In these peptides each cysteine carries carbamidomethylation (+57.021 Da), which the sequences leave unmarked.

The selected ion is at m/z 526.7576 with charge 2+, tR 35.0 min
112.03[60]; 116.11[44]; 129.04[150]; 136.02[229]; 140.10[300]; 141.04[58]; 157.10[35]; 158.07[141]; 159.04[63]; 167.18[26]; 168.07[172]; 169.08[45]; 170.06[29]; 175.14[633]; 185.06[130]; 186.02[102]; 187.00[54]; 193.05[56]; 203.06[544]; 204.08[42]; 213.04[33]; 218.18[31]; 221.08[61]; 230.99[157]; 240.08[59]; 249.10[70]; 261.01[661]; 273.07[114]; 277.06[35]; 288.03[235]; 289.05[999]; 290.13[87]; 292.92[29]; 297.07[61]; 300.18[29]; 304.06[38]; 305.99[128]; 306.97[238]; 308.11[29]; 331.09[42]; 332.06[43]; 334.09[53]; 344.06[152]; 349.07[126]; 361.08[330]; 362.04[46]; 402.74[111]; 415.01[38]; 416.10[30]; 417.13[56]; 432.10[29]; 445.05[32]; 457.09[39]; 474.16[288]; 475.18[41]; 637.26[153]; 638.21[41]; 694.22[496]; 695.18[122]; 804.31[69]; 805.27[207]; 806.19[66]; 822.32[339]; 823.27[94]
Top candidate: TEQGYIADR (confidence 0.99)
Elemental formula: C44H69N13O17
Precursor error: +6.8 ppm
Backbone bonds with an ion: 6 of 8
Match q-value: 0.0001
Protein match: Conserved structural protein (ORF84, F1D1A6)
Order not shown by the fragments: T1-E2, A7-D8
Interpreted peaks:
112.03[60] unknown; 116.11[44] unknown; 129.04[150] unknown; 136.02[229] imm Y; 140.10[300] unknown; 141.04[58] unknown; 157.10[35] y1-H2O+; 158.07[141] y1-NH3+; 159.04[63] unknown; 167.18[26] unknown; 168.07[172] unknown; 169.08[45] unknown; 170.06[29] unknown; 175.14[633] y1+; 185.06[130] unknown; 186.02[102] unknown; 187.00[54] unknown; 193.05[56] unknown; 203.06[544] a2+; 204.08[42] unknown; 213.04[33] b2-H2O+; 218.18[31] unknown; 221.08[61] unknown; 230.99[157] b2+; 240.08[59] unknown; 249.10[70] unknown; 261.01[661] unknown; 273.07[114] y2-NH3+; 277.06[35] unknown; 288.03[235] unknown; 289.05[999] unknown; 290.13[87] unknown; 292.92[29] unknown; 297.07[61] unknown; 300.18[29] unknown; 304.06[38] unknown; 305.99[128] unknown; 306.97[238] unknown; 308.11[29] unknown; 331.09[42] a3+; 332.06[43] unknown; 334.09[53] unknown; 344.06[152] y3-NH3+; 349.07[126] unknown; 361.08[330] y3+; 362.04[46] y3+ 13C; 402.74[111] y7-H2O++; 415.01[38] unknown; 416.10[30] b4+; 417.13[56] unknown; 432.10[29] unknown; 445.05[32] unknown; 457.09[39] y4-NH3+; 474.16[288] y4+; 475.18[41] y4+ 13C; 637.26[153] y5+; 638.21[41] y5+ 13C; 694.22[496] y6+; 695.18[122] y6+ 13C; 804.31[69] y7-H2O+; 805.27[207] y7-NH3+; 806.19[66] y7-NH3+ 13C; 822.32[339] y7+; 823.27[94] y7+ 13C

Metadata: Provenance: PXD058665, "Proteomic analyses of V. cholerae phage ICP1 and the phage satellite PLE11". Species listed for the study: Vibrio cholerae O1 biovar El Tor str. N16961 and Vibrio phage ICP1_2006_E. Recorded for this sample: strain: ICP1_2006_Dha_E deltaCRISPR deltacas2-3; material: purified ICP1 virions; genotype: PLE-negative host; treatment: infection with ICP1_2006_Dha_E deltaCRISPR deltacas2-3 at MOI 2.5. Protein cleavage by trypsin. Instrument: Orbitrap Fusion Lumos, HCD. The fragment scans are low resolution (about ±0.5 m/z).